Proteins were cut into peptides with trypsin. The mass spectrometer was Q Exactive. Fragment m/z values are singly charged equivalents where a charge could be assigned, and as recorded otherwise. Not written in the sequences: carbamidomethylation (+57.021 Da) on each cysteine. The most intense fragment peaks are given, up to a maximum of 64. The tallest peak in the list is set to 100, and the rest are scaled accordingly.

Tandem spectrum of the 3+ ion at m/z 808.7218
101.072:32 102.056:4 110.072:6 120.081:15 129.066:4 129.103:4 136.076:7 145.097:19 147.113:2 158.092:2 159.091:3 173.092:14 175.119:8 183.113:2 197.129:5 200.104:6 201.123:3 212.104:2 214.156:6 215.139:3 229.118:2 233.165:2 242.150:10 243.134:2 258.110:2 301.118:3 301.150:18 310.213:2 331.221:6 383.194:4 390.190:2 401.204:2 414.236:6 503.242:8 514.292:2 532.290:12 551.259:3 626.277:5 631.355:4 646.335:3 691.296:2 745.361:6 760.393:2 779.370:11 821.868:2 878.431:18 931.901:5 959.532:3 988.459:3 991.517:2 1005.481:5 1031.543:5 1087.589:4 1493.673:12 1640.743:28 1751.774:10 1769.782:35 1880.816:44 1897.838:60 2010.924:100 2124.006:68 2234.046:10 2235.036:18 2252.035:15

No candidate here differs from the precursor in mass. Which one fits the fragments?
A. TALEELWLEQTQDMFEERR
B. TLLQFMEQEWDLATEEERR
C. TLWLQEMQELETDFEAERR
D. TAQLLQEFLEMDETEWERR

D (TAQLLQEFLEMDETEWERR).

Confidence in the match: 99%
Assigned peaks:
y1: 175.119
y2: 331.221
y7: 1005.481
y7++: 503.242
y9++: 626.277
y11: 1493.673
y12: 1640.743
y13: 1769.782
y14: 1897.838
y15: 2010.924
y16: 2124.006
b2: 173.092
b3: 301.150
b4: 414.236
y1-NH3: 158.092
y7-NH3: 988.459
y13-H2O: 1751.774
y14-NH3: 1880.816
y17-H2O: 2234.046
y17-NH3: 2235.036
a2: 145.097
internal AQ: 200.104
internal QL-CO: 214.156
internal LE-CO: 215.139
internal QL: 242.150
internal LE: 243.134
internal QE: 258.110
Q immonium: 101.072
E immonium: 102.056
F immonium: 120.081
W immonium: 159.091